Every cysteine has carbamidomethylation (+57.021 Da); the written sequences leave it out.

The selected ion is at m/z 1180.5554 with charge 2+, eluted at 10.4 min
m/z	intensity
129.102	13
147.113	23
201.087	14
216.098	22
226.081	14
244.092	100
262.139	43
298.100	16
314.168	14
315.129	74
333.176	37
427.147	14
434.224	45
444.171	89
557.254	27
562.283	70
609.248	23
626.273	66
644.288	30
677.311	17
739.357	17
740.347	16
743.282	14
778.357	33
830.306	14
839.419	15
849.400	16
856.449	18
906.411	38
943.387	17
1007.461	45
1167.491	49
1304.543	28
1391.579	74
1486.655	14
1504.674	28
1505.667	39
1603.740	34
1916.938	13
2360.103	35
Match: NEAELSLVLSHCTGATDGATADK (very strong, 99%)
Modifications: only the fixed ones; Molecular formula: C96H158N28O39S; Monoisotopic mass: 2359.0962 Da; Error: +0.0 ppm; Explained intensity: 93%; Residues whose order the peaks leave open: N1-E2, G18-A19
Peak identities:
| m/z | ion |
|---|---|
| 129.102 | y1-H2O+ |
| 147.113 | y1+ |
| 201.087 | internal-EA |
| 216.098 | a2+ |
| 226.081 | b2-H2O+ |
| 244.092 | b2+ |
| 262.139 | y2+ |
| 298.100 | b3-NH3+ |
| 314.168 | internal-AEL |
| 315.129 | b3+ |
| 333.176 | y3+ |
| 427.147 | b4-NH3+ |
| 434.224 | y4+ |
| 444.171 | b4+ |
| 557.254 | b5+ |
| 562.283 | y6+ |
| 626.273 | b6-H2O+ |
| 644.288 | b6+ |
| 677.311 | y7+ |
| 739.357 | b7-H2O+ |
| 740.347 | b7-NH3+ |
| 778.357 | y8+ |
| 839.419 | b8-NH3+ |
| 849.400 | y9+ |
| 906.411 | y10+ |
| 1007.461 | y11+ |
| 1167.491 | y12+ |
| 1304.543 | y13+ |
| 1391.579 | y14+ |
| 1486.655 | y15-H2O+ |
| 1504.674 | y15+ |
| 1505.667 | y15+ 13C |
| 1603.740 | y16+ |
| 1916.938 | y19+ |
| 2360.103 | precursor+ |

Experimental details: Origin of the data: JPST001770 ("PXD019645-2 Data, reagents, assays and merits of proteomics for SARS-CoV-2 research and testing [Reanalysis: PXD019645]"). Digestion: trypsin. Data were collected on Orbitrap Fusion Lumos.